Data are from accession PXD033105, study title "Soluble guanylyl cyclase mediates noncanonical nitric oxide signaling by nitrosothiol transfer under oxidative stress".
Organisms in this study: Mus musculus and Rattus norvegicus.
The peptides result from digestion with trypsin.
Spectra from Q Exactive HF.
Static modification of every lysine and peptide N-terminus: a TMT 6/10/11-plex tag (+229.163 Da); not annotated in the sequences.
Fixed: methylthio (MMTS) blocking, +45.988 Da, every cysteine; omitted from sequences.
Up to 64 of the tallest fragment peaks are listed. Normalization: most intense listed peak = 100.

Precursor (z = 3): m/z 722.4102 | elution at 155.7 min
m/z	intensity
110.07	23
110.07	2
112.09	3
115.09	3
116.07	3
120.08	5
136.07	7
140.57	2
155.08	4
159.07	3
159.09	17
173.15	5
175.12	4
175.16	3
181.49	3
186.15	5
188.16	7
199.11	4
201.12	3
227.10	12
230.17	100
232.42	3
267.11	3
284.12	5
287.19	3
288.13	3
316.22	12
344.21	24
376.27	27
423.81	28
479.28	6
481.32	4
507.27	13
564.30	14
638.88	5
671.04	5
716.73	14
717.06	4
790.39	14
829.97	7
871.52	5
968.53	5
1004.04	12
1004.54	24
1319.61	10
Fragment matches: {"y1": 376.27, "y3²⁺": 423.81, "y4²⁺": 481.32, "y6²⁺": 638.88, "y10²⁺": 829.97, "b1": 344.21, "b2": 507.27, "b3": 564.30, "b5": 790.39, "b9": 1319.61, "a1": 316.22, "a2": 479.28, "prec-NH3³⁺": 716.73, "int GP": 155.08, "int PE-CO": 199.11, "int PE": 227.10, "int GPE": 284.12, "Imm-Y": 136.07, "Imm-W": 159.09, "tag ion": 230.17}
Leading candidate: NYGPEVWEDIKK
Confidence: 0.99
Close rivals: none close
Mods: only the fixed ones
Chemical formula: C92[13C]12H160N19[15N]3O27
Error: -2.3 ppm
Share of listed intensity explained: 70%
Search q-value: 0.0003
Precursor neutral mass: 2164.209 Da